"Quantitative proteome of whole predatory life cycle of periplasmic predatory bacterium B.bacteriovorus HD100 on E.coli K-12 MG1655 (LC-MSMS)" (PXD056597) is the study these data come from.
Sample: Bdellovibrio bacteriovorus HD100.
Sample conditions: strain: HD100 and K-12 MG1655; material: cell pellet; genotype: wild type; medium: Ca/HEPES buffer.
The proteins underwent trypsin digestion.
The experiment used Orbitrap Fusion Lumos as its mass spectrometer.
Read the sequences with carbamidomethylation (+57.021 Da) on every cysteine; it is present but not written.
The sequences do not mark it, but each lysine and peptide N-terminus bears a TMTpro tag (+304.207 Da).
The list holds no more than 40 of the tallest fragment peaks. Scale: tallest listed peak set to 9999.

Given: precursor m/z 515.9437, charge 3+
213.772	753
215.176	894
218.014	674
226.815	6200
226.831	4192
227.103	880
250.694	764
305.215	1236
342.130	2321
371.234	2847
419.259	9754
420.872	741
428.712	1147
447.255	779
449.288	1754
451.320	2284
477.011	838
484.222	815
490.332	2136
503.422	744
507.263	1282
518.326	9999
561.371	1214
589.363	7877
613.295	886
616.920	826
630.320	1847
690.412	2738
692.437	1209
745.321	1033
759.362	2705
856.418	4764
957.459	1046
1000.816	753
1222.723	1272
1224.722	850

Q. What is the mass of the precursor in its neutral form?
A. That works out to 1544.809 Da: (m/z − 1.00728) × 3.

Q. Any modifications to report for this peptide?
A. No reportable modification.

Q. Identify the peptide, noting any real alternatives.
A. NVATPEDPATAR
Certainty: confident

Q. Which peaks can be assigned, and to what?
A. 227.103 [internal PE], 305.215 [cleaved tag], 342.130 [internal PED], 419.259 [b1], 428.712 [y8(2+)], 490.332 [a2], 518.326 [b2], 561.371 [a3], 589.363 [b3], 613.295 [y6-NH3], 630.320 [y6], 690.412 [b4], 759.362 [y7], 856.418 [y8], 957.459 [y9]

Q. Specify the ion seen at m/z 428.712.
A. Peak m/z 428.712 -> y8(2+): the last 8 residues (PEDPATAR), charge 2+.

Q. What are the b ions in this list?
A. b1, b2, b3 and b4.